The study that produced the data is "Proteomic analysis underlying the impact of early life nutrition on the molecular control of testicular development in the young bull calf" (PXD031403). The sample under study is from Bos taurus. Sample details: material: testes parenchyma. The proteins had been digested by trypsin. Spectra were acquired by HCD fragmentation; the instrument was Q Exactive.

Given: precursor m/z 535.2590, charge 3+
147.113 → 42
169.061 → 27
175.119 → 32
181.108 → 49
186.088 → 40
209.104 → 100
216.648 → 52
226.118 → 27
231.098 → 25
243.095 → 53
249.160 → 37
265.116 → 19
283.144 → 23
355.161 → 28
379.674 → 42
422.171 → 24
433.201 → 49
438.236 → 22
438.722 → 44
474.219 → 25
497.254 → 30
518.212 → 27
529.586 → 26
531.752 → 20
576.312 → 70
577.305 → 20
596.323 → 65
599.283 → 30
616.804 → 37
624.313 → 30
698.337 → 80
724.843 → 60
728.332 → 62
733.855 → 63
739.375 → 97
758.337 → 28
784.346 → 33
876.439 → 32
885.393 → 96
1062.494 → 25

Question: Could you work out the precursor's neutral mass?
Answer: 1602.755 Da, obtained as 3 × (m/z − 1.00728).

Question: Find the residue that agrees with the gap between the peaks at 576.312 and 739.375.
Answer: Gap: 163.063 | Match: tyrosine (Y) | Residue mass: 163.063

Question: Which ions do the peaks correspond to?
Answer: 175.119 y1; 576.312 y5; 739.375 y6; 876.439 y7; 438.722 y7++; 1062.494 y9; 531.752 y9++; 616.804 y11++; 698.337 y12++; 733.855 y13++; 209.104 b2; 728.332 b7; 433.201 b8++; 724.843 y13-H2O++; 181.108 a2; 529.586 p-NH3+++

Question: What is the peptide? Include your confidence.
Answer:
#1 HAYGLGEHYNSVTR (99%)

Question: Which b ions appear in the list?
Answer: b2, b7 and b8.

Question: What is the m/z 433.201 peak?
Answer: m/z: 433.201 | Ion: b8++ | Description: the first 8 residues (HAYGLGEH), charge 2+